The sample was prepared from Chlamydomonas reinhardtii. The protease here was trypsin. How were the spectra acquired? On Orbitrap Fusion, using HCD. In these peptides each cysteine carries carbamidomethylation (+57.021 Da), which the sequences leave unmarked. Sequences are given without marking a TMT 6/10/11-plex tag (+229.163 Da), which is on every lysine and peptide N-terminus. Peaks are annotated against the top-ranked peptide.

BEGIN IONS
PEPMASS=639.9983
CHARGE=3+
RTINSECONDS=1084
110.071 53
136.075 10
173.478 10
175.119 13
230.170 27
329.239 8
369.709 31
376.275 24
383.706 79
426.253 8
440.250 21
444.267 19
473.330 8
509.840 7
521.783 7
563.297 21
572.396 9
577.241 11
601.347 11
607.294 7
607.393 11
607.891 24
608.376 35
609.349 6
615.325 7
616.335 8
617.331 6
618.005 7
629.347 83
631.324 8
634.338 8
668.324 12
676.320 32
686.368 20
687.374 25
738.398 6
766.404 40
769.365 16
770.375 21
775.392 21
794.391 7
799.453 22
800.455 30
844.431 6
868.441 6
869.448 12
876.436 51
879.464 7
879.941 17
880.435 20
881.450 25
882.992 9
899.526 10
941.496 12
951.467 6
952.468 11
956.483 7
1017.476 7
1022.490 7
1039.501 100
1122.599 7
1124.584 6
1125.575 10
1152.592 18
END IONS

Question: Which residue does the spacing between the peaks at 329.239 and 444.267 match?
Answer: The observed gap, 115.028, agrees with the residue mass of asparagine (N) with deamidation, 115.027.

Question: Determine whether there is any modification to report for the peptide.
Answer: Yes, modified as follows: deamidation on N2.

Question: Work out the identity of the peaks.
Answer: 175.119 -> y1; 676.320 -> y6; 775.392 -> y7; 876.436 -> y8; 1039.501 -> y9; 1152.592 -> y10; 329.239 -> b1; 444.267 -> b2; 629.347 -> b4; 766.404 -> b5; 383.706 -> b5++; 440.250 -> b6++; 521.783 -> b7++; 426.253 -> b2-H2O; 563.297 -> b8-H2O++; 110.071 -> Imm-H; 136.075 -> Imm-Y; 230.170 -> whole tag

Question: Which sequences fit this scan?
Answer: VN(deam)GQHIYTVVNAGCR (confidence 0.99)